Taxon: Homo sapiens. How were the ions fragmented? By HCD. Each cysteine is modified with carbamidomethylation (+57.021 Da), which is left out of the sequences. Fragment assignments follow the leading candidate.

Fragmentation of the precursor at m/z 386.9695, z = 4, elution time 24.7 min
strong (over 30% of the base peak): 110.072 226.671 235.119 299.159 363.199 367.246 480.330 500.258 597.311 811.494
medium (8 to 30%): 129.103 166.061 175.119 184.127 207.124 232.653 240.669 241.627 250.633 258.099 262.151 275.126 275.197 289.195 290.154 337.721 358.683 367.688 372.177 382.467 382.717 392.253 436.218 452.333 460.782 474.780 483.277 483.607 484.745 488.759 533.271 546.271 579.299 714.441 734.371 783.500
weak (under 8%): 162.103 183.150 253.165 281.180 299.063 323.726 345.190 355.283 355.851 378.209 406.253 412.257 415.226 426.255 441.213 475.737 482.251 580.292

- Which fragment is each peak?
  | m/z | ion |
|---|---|
| 175.12 | y1+ +R |
| 262.15 | y2+ +S |
| 363.20 | y3+ +T |
| 500.26 | y4+ +H |
| 250.63 | y4++ |
| 597.31 | y5+ +P |
| 299.16 | y5++ |
| 734.37 | y6+ +H |
| 367.69 | y6++ |
| 436.22 | y7++ +H |
| 484.75 | y8++ +P |
| 533.27 | y9++ +P |
| 355.85 | y9+++ |
| 483.28 | y12+++ +LRI |
| 367.25 | b3+ +PLR |
| 184.13 | b3++ |
| 480.33 | b4+ +I |
| 240.67 | b4++ |
| 289.20 | b5++ +P |
| 337.72 | b6++ +P |
| 811.49 | b7+ +H |
| 406.25 | b7++ |
| 474.78 | b8++ +H |
| 345.19 | y3-H2O+ |
| 482.25 | y4-H2O+ |
| 241.63 | y4-H2O++ |
| 579.30 | y5-H2O+ |
| 290.15 | y5-H2O++ |
| 358.68 | y6-H2O++ |
| 475.74 | y8-H2O++ |
| 183.15 | a2+ |
| 452.33 | a4+ |
| 783.50 | a7+ |
| 382.47 | precursor-H2O++++ |
| 382.72 | precursor-NH3++++ |
| 207.12 | int(PH-CO) |
| 235.12 | int(PH) |
| 275.13 | int(HH) |
| 372.18 | int(PHH) |
| 110.07 | immonium H |
| 483.61 | y12+++ M+1 |

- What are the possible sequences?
  PLRIPPHHPHTSR, 99%

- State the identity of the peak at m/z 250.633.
  m/z: 250.633 | Ion: y4++ | Description: the last 4 residues (HTSR), charge 2+

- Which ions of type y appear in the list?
  y1, y2, y3, y4, y5, y6, y7, y8, y9 and y12.

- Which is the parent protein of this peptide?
  Proteasome inhibitor PI31 subunit (PSMF1, Q92530), residues 168 to 180.